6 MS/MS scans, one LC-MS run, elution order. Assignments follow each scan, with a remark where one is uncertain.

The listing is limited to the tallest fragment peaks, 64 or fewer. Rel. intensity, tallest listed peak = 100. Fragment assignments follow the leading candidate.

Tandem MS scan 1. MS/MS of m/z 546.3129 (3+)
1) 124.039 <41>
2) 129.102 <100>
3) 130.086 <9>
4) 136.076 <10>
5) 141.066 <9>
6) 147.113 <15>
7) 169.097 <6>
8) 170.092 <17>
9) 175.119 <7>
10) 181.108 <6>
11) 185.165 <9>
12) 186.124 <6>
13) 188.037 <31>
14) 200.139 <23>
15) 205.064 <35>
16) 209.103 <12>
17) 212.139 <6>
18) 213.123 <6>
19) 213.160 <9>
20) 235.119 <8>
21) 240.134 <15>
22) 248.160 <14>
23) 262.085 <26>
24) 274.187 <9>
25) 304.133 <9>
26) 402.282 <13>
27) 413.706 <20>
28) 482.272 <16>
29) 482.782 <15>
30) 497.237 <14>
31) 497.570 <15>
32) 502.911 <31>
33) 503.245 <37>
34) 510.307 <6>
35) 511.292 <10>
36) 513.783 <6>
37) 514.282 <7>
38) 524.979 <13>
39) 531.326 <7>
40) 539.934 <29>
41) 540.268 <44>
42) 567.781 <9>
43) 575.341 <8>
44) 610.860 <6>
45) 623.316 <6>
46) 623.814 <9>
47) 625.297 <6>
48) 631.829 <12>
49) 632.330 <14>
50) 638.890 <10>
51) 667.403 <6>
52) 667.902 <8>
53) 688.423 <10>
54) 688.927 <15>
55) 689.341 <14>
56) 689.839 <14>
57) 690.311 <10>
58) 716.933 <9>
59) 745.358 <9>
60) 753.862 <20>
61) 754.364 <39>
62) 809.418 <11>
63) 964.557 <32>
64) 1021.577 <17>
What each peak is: y1-H2O (129.102), y1-NH3 (130.086), b2-CH4SO (141.066), y1 (147.113), b2 (205.064), b3-CH4SO (240.134), y2 (248.160), b3 (304.133), y4 (482.272), y9^2+ (482.782), b10^2+ (514.282), parent-CH4SO^3+ (524.979), y10^2+ (575.341), y11^2+ (610.860), y12^2+ (667.403), y12^2+ 13C (667.902), y13^2+ (716.933), y9 (964.557)
Candidate: GM[+15.9949]VLAK[+57.0215]PGSIKPHTK
Est. probability: 55%
Alternatives: GM[+15.9949]VLAKPGSIK[+57.0215]PHTK (15%); something unlisted (30%)
Same sequence; the site is what is uncertain.
Observed mass: 1635.917 Da

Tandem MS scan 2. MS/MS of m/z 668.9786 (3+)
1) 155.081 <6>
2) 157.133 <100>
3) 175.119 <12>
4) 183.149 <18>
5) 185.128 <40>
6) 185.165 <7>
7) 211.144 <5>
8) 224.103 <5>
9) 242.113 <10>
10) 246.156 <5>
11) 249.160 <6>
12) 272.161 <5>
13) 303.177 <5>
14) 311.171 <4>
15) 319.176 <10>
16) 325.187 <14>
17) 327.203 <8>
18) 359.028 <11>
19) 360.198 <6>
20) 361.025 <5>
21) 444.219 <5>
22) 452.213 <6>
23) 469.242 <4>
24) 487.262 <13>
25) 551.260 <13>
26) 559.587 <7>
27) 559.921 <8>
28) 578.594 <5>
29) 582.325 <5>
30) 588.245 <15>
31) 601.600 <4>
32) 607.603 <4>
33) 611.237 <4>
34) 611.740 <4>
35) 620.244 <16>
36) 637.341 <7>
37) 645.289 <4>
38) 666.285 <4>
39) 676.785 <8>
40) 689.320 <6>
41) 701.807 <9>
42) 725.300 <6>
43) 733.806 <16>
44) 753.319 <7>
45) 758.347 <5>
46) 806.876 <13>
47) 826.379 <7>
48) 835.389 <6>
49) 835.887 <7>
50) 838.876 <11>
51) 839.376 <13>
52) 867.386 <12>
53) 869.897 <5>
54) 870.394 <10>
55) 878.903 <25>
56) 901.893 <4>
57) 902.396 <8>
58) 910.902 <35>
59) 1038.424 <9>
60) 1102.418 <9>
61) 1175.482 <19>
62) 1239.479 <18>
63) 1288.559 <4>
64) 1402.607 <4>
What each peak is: int. GP (155.081), a2 (157.133), y1 (175.119), int. PI-CO (183.149), b2 (185.128), int. PI (211.144), int. SGP-H2O (224.103), int. SGP (242.113), y2 (246.156), b3 (272.161), y3 (303.177), b4-H2O (311.171), int. PIN (325.187), y5-CH4SO (487.262), y5 (551.260), y16^3+ (578.594), y11-CH4SO^2+ (588.245), y17^3+ (607.603), y11-H2O^2+ (611.237), y11-H2O^2+ 13C (611.740), y11^2+ (620.244), y6 (666.285), y12^2+ (676.785), y7-CH4SO (689.320), y13-CH4SO^2+ (701.807), y13-NH3^2+ (725.300), y13^2+ (733.806), y7 (753.319), y15-CH4SO^2+ (806.876), y8-CH4SO (826.379), y16-CH4SO^2+ (835.389), y16-CH4SO^2+ 13C (835.887), y15^2+ (838.876), y15^2+ 13C (839.376), y16^2+ (867.386), y17-CH4SO^2+ (878.903), y17-H2O^2+ (901.893), y17-NH3^2+ (902.396), y17^2+ (910.902), y10-CH4SO (1038.424), y10 (1102.418), y11-CH4SO (1175.482), y11 (1239.479), y12-CH4SO (1288.559), y13-CH4SO (1402.607)
Candidate: ALSGPINIHN[-17.0265]DHSDTM[+15.9949]GAR
Est. probability: 70%
Alternatives: something unlisted (30%)
Observed mass: 2003.914 Da

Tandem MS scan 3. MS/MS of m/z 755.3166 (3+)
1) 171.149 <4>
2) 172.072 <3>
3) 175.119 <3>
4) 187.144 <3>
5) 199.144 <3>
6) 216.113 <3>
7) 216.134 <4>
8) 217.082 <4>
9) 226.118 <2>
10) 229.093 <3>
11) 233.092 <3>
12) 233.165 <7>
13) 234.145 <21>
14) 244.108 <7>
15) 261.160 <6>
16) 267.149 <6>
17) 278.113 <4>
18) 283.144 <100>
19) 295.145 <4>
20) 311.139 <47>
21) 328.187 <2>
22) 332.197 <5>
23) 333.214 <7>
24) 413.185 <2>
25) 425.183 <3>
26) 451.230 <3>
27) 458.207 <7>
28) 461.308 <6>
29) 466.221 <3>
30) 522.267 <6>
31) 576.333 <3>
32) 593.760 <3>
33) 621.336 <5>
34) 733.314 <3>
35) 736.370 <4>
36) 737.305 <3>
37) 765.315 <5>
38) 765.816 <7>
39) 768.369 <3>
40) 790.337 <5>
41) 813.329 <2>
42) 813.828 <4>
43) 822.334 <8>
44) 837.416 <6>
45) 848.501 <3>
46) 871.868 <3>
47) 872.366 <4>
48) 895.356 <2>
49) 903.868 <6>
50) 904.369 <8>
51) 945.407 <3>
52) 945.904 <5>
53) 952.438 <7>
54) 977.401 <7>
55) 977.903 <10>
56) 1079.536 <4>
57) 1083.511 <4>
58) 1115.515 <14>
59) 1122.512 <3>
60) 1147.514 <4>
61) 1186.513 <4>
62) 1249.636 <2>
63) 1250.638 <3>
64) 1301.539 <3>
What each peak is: int. NG (172.072), y2-H2O (216.134), int. DT (217.082), int. NGG (229.093), y2 (234.145), int. FF-CO (267.149), int. YN (278.113), a2 (283.144), int. FF (295.145), b2 (311.139), y3 (333.214), int. FYN (425.183), b3 (458.207), y4 (461.308), y5 (576.333), y10^2+ (593.760), y14-CH4SO^2+ (733.314), y6 (736.370), y14^2+ (765.315), y14^2+ 13C (765.816), y15-CH4SO^2+ (790.337), y15-H2O^2+ (813.329), y15-NH3^2+ (813.828), y15^2+ (822.334), y7 (837.416), y16-CH4SO^2+ (871.868), y16-CH4SO^2+ 13C (872.366), y16-NH3^2+ (895.356), y16^2+ (903.868), y16^2+ 13C (904.369), y17-CH4SO^2+ (945.407), y17-CH4SO^2+ 13C (945.904), y8 (952.438), y17^2+ (977.401), y17^2+ 13C (977.903), y10-CH4SO (1122.512), y10 (1186.513), y11 (1301.539)
Candidate: YFFYNGGNDSM[+15.9949]DTC[+57.0215]N[+0.9840]KVSK
Est. probability: 99%
Modifications: oxidation on M11, carbamidomethylation on C14 and deamidation on N15
Matched intensity: 76%
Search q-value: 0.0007
Observed mass: 2262.928 Da

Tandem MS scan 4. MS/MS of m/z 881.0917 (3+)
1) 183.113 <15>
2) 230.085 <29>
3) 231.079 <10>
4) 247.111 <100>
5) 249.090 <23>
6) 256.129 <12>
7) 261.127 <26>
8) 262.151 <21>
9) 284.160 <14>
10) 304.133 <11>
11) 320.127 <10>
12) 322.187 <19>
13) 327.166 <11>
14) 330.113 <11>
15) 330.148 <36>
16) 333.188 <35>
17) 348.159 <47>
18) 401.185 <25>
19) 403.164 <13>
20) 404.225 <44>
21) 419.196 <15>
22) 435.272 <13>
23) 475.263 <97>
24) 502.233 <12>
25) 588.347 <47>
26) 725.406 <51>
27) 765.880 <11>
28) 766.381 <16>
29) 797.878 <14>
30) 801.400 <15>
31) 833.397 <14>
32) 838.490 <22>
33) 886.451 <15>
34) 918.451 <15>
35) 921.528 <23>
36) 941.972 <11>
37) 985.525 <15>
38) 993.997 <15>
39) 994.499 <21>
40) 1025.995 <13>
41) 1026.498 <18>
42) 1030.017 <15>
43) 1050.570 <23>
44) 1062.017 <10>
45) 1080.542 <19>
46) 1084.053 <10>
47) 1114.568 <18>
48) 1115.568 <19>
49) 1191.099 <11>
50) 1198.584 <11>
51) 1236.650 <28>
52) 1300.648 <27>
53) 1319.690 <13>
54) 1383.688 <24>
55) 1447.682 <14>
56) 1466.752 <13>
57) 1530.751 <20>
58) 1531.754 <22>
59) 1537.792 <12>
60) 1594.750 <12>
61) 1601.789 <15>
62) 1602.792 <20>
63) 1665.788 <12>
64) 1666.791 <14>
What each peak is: b2-CH4SO (183.113), int. M[+15.9949]T-H2O (231.079), b2 (247.111), int. M[+15.9949]T (249.090), y2 (262.151), b3-CH4SO (284.160), int. M[+15.9949]TA (320.127), int. HIA (322.187), b3-H2O (330.148), y3 (333.188), b3 (348.159), b4-H2O (401.185), y4 (404.225), b4 (419.196), int. LHIA (435.272), y5 (475.263), b5-H2O (502.233), y6 (588.347), y7 (725.406), y13^2+ (797.878), y14^2+ (833.397), y8 (838.490), y16^2+ (918.451), y18^2+ (1025.995), y18^2+ 13C (1026.498), y12 (1447.682), y13 (1594.750), y14 (1665.788), y14 13C (1666.791)
Candidate: VM[+15.9949]TATASQGLAFMWEM[+31.9898]LHIAAASR
Est. probability: 50%
Alternatives: VM[+15.9949]TATASQGLAFMW[+31.9898]EMLHIAAASR (20%); VM[+15.9949]TATASQGLAFM[+31.9898]WEMLHIAAASR (20%)
Same sequence; the site is what is uncertain.
Observed mass: 2640.253 Da

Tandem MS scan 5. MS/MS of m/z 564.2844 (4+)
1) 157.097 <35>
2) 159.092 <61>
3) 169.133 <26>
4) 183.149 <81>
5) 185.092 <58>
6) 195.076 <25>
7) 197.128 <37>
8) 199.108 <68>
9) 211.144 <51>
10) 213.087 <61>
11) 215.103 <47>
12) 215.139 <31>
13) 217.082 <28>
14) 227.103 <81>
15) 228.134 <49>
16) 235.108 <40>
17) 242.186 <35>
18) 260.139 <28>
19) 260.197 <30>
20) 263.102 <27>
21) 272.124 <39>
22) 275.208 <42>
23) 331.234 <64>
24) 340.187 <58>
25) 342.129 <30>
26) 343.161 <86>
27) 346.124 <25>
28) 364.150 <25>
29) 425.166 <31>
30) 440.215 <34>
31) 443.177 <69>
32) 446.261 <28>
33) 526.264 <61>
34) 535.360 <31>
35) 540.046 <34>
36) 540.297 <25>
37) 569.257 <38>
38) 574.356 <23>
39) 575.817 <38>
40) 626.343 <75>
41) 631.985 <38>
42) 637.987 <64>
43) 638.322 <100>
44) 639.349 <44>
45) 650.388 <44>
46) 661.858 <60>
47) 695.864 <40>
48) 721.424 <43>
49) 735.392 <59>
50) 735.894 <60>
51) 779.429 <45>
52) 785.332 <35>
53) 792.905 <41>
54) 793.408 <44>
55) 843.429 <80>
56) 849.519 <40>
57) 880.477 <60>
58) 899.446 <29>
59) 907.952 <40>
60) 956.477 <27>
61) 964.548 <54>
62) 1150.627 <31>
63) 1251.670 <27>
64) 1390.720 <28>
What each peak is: int. GV (157.097), W immonium (159.092), int. N[+0.9840]P-CO (185.092), int. PE-CO (199.108), int. N[+0.9840]P (213.087), int. VN[+0.9840] (215.103), int. TD (217.082), int. PE (227.103), b3 (228.134), int. DF-CO (235.108), y2-H2O (242.186), y2 (260.197), int. DF (263.102), int. GVN[+0.9840] (272.124), y3 (331.234), int. N[+0.9840]PE (342.129), b4 (343.161), int. ETD (346.124), int. TDF (364.150), b5 (440.215), int. N[+0.9840]PET (443.177), y4 (446.261), b6 (569.257), y5 (574.356), y9^2+ (575.817), y10^2+ (626.343), y16^3+ (637.987), y16^3+ 13C (638.322), y11^2+ (661.858), y6 (721.424), y12^2+ (735.392), y12^2+ 13C (735.894), b8 (785.332), y13^2+ (792.905), y13^2+ 13C (793.408), y14^2+ (843.429), y7 (849.519), y15-NH3^2+ (899.446), y15^2+ (907.952), y16^2+ (956.477), y8 (964.548), y9 (1150.627), y10 (1251.670)
Candidate: AGVN[+0.9840]PETDFATWDKFKDALK
Est. probability: 95%
Modifications: deamidation on N4
Matched intensity: 70%
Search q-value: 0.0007
Observed mass: 2253.108 Da

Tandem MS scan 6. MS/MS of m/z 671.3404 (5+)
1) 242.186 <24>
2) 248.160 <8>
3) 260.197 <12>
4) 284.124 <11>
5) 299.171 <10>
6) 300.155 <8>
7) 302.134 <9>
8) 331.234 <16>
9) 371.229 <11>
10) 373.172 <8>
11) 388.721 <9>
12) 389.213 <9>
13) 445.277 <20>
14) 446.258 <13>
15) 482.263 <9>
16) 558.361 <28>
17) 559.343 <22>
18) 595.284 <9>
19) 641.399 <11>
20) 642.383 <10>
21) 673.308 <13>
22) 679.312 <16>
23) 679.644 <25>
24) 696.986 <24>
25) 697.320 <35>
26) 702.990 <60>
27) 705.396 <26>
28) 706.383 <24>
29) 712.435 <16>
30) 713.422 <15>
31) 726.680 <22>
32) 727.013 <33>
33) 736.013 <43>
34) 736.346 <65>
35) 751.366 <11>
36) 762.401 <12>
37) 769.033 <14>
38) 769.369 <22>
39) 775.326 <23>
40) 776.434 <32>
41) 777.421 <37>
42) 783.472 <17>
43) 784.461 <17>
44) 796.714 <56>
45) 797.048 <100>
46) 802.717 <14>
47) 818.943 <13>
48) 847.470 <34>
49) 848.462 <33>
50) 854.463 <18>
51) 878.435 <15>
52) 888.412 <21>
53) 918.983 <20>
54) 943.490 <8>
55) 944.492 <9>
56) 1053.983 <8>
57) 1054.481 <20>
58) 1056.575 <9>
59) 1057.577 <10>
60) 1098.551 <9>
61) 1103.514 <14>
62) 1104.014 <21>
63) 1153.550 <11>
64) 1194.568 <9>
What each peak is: b2 (242.186), y2 (260.197), int. INA (299.171), y3 (331.234), b3 (371.229), y7^2+ (388.721), y4 (445.277), b4-H2O (482.263), y5 (558.361), y6-CH4SO (641.399), b17^3+ (679.312), b17^3+ 13C (679.644), b18^3+ (702.990), y6 (705.396), y7-CH4SO (712.435), b19^3+ (736.013), b19^3+ 13C (736.346), b20^3+ (769.033), b20^3+ 13C (769.369), b6 (775.326), y7 (776.434), y8-CH4SO (783.472), b21^3+ (802.717), y8 (847.470), b7 (888.412), y18-H2O^2+ (918.983), b18^2+ (1053.983), b18^2+ 13C (1054.481), b9 (1098.551), b19^2+ (1103.514), b19^2+ 13C (1104.014), b21-H2O^2+ (1194.568)
Candidate: LKEEC[+57.0215]DIPIFHDDQHGTAVVTVAAM[+15.9949]INALK isolated at M+1
Est. probability: 45%
Alternatives: LKEEC[+57.0215]DIPIFHDDQ[+0.9840]HGTAVVTVAAM[+15.9949]INALK (30%); LKEEC[+57.0215]DIPIFHDDQHGTAVVTVAAM[+15.9949]IN[+0.9840]ALK (5%); something unlisted (20%)
Observed mass: 3351.666 Da (M+1 peak)

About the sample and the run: Sample details: organism: SEM1b microbial consortium (Ruminiclostridium thermocellum, Coprothermobacter proteolyticus, Methanothermobacter thermautotrophicus and others); material: cells from culture; medium: spruce cellulose medium; time: 23 h. Proteins were cut into peptides with trypsin. The mass spectrometer used was Q Exactive, with HCD as the fragmentation method.